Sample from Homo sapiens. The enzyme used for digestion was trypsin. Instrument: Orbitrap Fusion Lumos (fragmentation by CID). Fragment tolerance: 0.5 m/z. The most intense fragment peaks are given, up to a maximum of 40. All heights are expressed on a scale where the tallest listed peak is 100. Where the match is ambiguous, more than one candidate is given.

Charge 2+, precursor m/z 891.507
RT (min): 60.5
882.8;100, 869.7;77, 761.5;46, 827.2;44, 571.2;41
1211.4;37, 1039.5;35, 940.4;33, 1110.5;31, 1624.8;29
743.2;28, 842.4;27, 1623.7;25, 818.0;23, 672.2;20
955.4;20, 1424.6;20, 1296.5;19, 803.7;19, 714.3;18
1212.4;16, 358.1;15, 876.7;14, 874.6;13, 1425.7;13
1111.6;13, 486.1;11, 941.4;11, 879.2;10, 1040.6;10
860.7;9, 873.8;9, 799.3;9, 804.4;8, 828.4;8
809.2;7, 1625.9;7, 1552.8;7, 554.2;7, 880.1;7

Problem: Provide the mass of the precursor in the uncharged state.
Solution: 1780.999 Da, the result of (m/z minus 1.00728) times 2.

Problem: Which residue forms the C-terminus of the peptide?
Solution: Glutamate (E)

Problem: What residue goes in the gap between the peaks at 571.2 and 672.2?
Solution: A difference of 101.0 is observed; it matches threonine (T), residue mass 101.0.

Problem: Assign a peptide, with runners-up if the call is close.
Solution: [TMT6plex]-QQGGNIIVATPGRLE
Probability correct: 0.99
Close rivals: none in contention

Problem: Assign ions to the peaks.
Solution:
* 358.1 = b1
* 486.1 = b2
* 554.2 = y5-17
* 571.2 = y5
* 672.2 = y6
* 714.3 = b5
* 743.2 = y7
* 761.5 = b13^2+
* 799.3 = a6
* 809.2 = b6-18
* 818.0 = b14^2+
* 827.2 = b6
* 828.4 = b6 M+1
* 842.4 = y8
* 940.4 = b7
* 941.4 = b7 M+1
* 955.4 = y9
* 1039.5 = b8
* 1040.6 = b8 M+1
* 1110.5 = b9
* 1111.6 = b9 M+1
* 1211.4 = b10
* 1212.4 = b10 M+1
* 1296.5 = y13
* 1424.6 = y14
* 1425.7 = y14 M+1

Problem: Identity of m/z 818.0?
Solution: The ion b14^2+ accounts for m/z 818.0: the first 14 residues (QQGGNIIVATPGRL), charge 2+.

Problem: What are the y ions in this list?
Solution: y5, y6, y7, y8, y9, y13 and y14.